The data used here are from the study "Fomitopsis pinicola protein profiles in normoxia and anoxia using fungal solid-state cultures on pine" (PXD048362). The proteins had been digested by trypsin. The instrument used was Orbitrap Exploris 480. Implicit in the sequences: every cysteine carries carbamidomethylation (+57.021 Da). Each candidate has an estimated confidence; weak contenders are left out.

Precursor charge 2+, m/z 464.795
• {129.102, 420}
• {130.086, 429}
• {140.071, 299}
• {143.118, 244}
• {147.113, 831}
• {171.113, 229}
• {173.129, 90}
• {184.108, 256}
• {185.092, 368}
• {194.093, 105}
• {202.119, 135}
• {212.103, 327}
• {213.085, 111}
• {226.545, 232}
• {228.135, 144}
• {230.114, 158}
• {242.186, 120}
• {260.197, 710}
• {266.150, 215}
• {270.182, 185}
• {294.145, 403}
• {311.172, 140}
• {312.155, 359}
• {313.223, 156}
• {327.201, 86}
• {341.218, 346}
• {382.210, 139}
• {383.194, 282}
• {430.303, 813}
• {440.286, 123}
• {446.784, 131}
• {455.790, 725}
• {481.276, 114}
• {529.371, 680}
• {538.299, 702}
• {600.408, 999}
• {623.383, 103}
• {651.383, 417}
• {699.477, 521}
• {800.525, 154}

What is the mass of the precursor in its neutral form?
A neutral mass of 927.575 Da follows from (m/z − 1.00728) × 2.

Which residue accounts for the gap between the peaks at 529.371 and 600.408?
Between the peaks lies a gap of 71.037, matching alanine (A), for which the residue mass is 71.037.

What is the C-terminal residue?
The residue is lysine (K).

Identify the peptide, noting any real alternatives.
QTVAVGIIK
Probability correct: 99%

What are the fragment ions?
147.113 [y1+], 260.197 [y2+], 430.303 [y4+], 529.371 [y5+], 600.408 [y6+], 699.477 [y7+], 800.525 [y8+], 230.114 [b2+], 129.102 [y1-H2O+], 130.086 [y1-NH3+], 242.186 [y2-H2O+], 212.103 [b2-H2O+], 213.085 [b2-NH3+], 311.172 [b3-H2O+], 312.155 [b3-NH3+], 382.210 [b4-H2O+], 383.194 [b4-NH3+], 481.276 [b5-H2O+], 538.299 [b6-H2O+], 651.383 [b7-H2O+], 202.119 [a2+], 455.790 [precursor-H2O++], 143.118 [internal VA-CO], 171.113 [internal VA], 228.135 [internal AVG], 270.182 [internal VAV], 327.201 [internal VAVG], 341.218 [internal AVGI]

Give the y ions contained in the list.
y1, y2, y4, y5, y6, y7 and y8.

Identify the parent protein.
Elongation factor 1-alpha (DAEQUDRAFT_681212, A0A165UBD2, Daedalea quercina), residues 429 to 437 (not unique: other genes encoding it, 1).

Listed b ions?
b2.